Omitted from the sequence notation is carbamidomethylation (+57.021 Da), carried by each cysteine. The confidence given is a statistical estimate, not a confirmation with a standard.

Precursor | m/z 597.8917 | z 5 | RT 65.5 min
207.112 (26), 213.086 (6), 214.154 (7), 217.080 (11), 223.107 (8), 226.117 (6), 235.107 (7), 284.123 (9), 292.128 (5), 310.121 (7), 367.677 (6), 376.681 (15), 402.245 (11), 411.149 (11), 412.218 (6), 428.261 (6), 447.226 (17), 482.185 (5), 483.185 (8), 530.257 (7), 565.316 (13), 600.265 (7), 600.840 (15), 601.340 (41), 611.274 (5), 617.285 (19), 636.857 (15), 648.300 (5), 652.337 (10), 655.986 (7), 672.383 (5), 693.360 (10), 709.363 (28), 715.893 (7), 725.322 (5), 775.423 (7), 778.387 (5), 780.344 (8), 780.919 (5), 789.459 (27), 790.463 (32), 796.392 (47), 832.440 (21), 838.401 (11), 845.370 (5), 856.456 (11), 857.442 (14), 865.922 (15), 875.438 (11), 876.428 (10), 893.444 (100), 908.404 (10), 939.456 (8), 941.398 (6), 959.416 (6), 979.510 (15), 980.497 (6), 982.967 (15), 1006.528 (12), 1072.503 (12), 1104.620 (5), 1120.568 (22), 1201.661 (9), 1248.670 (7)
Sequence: TNKADSYQISFSEEHKNLPSGSYQVR (0.99)
Modifications: none; Formula: C129H197N37O45; Precursor mass error: -1.4 ppm; Source protein: Translocon-associated protein subunit delta (MEDL_66178, A0A8S3VLV0); Protein's organism: Mytilus edulis; Observed mass: 2984.422 Da; Order not shown by the fragments: T1-D5, S12-E14, Q24-R26
Assignments: 207.112 int SF-CO | 217.080 int SE | 235.107 int SF | 292.128 int YQ | 402.245 y3 | 412.218 int NLPS | 447.226 y8++ | 530.257 b5 | 565.316 y4 | 600.265 b6-NH3 | 617.285 b6 | 652.337 y5 | 693.360 y12++ | 709.363 y6 | 778.387 y7-H2O | 780.344 b7 | 796.392 y7 | 865.922 y15++ | 875.438 y8-H2O | 876.428 y8-NH3 | 893.444 y8 | 908.404 b8 | 939.456 y16++ | 982.967 y17++ | 1006.528 y9 | 1120.568 y10 | 1248.670 y11

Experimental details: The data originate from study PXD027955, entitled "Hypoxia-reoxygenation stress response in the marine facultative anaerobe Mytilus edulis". Species sampled: Mytilus edulis. Experimental condition: material: digestive gland mitochondria; extract: phosphoprotein enrichment; treatment: hypoxia-reoxygenation (10 min anoxia, 15 min reoxygenation). The proteins were cleaved with trypsin. Which instrument? Q Exactive.